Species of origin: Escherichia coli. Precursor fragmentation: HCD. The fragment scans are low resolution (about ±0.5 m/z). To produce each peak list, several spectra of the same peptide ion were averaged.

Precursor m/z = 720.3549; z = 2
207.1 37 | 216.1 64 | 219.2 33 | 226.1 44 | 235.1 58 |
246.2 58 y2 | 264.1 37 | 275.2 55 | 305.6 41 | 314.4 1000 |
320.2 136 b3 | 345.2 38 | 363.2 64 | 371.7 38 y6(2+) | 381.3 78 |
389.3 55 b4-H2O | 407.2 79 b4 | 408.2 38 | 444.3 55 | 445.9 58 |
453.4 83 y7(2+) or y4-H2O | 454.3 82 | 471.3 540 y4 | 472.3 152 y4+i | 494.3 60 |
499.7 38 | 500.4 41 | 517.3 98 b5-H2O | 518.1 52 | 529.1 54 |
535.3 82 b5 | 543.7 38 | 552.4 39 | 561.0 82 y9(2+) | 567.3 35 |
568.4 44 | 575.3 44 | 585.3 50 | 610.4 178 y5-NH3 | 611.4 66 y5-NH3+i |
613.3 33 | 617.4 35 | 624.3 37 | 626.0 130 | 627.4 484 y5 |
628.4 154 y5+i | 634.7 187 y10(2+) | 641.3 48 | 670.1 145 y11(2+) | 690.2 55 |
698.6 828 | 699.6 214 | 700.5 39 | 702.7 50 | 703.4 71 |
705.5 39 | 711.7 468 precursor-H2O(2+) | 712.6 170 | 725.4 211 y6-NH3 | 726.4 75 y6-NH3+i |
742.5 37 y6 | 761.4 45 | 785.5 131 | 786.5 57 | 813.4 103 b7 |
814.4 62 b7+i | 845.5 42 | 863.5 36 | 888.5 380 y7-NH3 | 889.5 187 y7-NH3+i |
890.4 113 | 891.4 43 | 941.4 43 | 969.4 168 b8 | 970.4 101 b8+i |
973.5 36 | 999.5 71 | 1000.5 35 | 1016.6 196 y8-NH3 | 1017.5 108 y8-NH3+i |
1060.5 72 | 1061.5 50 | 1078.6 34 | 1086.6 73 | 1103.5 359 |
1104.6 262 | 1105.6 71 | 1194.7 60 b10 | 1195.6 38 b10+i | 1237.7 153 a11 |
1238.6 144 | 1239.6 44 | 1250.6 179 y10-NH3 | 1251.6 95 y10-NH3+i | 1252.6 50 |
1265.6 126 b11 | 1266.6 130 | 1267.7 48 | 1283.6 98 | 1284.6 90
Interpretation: TAFSQYDRPQAR - secure, 99%
Modifications: none; Chemical formula: C62H94N20O20; Calculated monoisotopic mass: 1438.6953 Da; Cleavages seen: 10 of 11; Protein: Bifunctional aldehyde-alcohol dehydrogenase AdhE (adhE, P0A9Q7); Location: 761-772; Stretches of unproven order: P9-Q10